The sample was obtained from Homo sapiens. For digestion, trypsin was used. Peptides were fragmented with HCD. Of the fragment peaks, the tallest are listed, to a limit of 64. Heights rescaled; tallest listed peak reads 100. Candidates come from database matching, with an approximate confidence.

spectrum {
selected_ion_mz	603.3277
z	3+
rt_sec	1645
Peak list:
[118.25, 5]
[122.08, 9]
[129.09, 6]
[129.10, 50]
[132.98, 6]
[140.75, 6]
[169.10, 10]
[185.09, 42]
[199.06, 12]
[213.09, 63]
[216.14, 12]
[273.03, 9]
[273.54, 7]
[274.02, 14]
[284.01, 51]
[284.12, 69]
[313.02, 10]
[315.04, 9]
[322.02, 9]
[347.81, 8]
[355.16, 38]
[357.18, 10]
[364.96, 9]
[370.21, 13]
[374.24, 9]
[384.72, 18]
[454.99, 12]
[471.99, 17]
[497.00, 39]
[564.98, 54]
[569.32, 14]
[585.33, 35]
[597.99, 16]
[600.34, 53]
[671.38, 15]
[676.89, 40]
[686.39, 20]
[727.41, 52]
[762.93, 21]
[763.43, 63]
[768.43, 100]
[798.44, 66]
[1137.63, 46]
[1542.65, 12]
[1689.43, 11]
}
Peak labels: y3 374.24, y5 600.34, y6 671.38, y7 768.43, y7(2+) 384.72, y11 1137.63, y11(2+) 569.32, y13(2+) 676.89, y14(2+) 727.41, y15(2+) 762.93, y16(2+) 798.44, y17(3+) 564.98, b2 213.09, b3 284.12, b4 355.16, y1-18 129.10, a2 185.09, PA internal 169.10, SK internal 216.14, ENL internal 357.18, KPSG internal 370.21
Putative peptide: DPAATSKPSGKPAPENLK
Confidence: 99%
Mods: none | Elemental formula: C78H130N22O27 | Theoretical neutral mass: 1806.9476 Da | Explained intensity: 67% | Cleavages seen: 10 of 17 | Source protein: Protein phosphatase Slingshot homolog 1 (SSH1, Q8WYL5) | Organism: Homo sapiens